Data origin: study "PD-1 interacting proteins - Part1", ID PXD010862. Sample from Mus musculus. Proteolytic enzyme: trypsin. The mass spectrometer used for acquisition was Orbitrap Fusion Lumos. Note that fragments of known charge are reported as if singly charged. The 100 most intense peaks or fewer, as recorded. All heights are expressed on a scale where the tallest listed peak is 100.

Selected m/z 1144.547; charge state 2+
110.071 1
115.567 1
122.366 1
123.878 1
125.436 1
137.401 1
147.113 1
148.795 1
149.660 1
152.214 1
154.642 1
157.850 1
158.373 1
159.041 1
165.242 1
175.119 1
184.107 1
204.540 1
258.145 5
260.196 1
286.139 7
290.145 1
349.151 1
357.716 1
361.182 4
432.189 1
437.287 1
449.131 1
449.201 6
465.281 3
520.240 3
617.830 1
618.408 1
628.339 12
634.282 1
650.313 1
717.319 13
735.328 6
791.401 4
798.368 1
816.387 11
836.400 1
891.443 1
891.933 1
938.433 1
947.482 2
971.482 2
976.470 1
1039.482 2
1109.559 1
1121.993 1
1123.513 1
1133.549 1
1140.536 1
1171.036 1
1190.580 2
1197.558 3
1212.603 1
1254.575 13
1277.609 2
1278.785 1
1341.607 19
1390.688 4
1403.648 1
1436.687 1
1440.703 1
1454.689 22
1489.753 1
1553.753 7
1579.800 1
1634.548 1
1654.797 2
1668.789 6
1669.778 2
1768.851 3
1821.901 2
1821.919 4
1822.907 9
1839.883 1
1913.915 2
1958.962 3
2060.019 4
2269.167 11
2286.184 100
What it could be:
#1 (+57.02)-DLYANTVLSGGTTM(+15.99)YPGIADR [0.30]
#2 (+57.02)-DLYANTVLSGGTTM(+15.99)YPGLADR [0.30]
#3 D(+57.02)LYANTVLSGGTTM(+15.99)YPGIADR [0.10]
Fragment matches, taking the likeliest candidate:
- 175.12: y1
- 258.15: a2
- 286.14: b2
- 290.15: y2
- 349.15: internal YAN
- 361.18: y3
- 449.20: b3
- 520.24: b4
- 628.34: y6
- 634.28: b5
- 717.32: b6-H2O
- 735.33: b6
- 791.40: y7
- 816.39: b7-H2O
- 938.43: y8
- 947.48: b8
- 1039.48: y9
- 1123.51: y10-NH3
- 1133.55: y11-CH4SO
- 1140.54: y10
- 1190.58: y12-CH4SO
- 1197.56: y11
- 1254.58: y12
- 1277.61: y13-CH4SO
- 1341.61: y13
- 1390.69: y14-CH4SO
- 1436.69: y14-H2O
- 1454.69: y14
- 1489.75: y15-CH4SO
- 1553.75: y15
- 1654.80: y16
- 1768.85: y17
- 1839.88: y18